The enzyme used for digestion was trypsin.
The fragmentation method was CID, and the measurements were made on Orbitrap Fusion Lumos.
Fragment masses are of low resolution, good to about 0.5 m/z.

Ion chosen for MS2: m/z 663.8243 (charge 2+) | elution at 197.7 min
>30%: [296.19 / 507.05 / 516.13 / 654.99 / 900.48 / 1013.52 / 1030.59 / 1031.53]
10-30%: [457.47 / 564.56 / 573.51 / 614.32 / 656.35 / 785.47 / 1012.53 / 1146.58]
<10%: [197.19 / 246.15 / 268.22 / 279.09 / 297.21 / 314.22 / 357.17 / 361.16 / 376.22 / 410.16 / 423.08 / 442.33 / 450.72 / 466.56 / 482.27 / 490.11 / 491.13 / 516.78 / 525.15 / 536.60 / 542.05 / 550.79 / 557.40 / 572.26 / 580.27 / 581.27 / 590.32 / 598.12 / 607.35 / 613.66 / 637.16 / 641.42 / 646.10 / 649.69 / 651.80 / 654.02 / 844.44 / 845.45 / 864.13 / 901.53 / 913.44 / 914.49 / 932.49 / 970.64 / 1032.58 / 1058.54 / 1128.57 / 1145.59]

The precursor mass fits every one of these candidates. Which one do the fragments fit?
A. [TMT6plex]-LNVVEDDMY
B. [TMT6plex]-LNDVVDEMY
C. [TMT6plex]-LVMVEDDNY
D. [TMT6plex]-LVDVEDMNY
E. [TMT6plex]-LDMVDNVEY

D: [TMT6plex]-LVDVEDMNY. Matches among the b and y ions: 3 for A, 6 for B, 6 for C, 9 for D and 2 for E.

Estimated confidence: 0.99
Identified fragments:
  279.09 y2-NH3+
  296.19 y2+
  410.16 y3-NH3+
  442.33 b2+
  525.15 y4-NH3+
  557.40 b3+
  654.99 precursor-H2O++
  656.35 b4+
  785.47 b5+
  900.48 b6+
  901.53 b6+ M+1
  1013.52 b7-H2O+
  1031.53 b7+
  1032.58 b7+ M+1
  1128.57 b8-NH3+
  1145.59 b8+